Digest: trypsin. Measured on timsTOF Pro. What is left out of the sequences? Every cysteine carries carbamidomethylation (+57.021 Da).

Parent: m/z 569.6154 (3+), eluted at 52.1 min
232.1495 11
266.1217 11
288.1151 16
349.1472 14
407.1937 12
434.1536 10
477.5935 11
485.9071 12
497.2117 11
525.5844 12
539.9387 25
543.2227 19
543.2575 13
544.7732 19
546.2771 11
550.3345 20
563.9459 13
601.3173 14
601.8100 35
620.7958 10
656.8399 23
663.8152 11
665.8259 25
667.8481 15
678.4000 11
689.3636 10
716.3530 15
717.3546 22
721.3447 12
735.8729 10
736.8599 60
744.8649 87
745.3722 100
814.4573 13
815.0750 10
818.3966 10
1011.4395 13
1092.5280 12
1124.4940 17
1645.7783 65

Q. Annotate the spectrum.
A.
745.3722  y13++ M+1
744.8649  y13++
665.8259  y11++
544.7732  y9++
716.3530  y12++
601.3173  y10++
563.9459  p-NH3+++
814.4573  y7
735.8729  y13-H2O++
818.3966  y14++

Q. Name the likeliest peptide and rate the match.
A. AFGTEICNHQAIAFK
Certainty: high

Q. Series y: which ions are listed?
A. y7, y9, y10, y11, y12, y13 and y14.

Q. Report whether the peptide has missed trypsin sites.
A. There are none.

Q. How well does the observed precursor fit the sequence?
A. With a calculated m/z of 569.6155, the error comes to -0.1 ppm.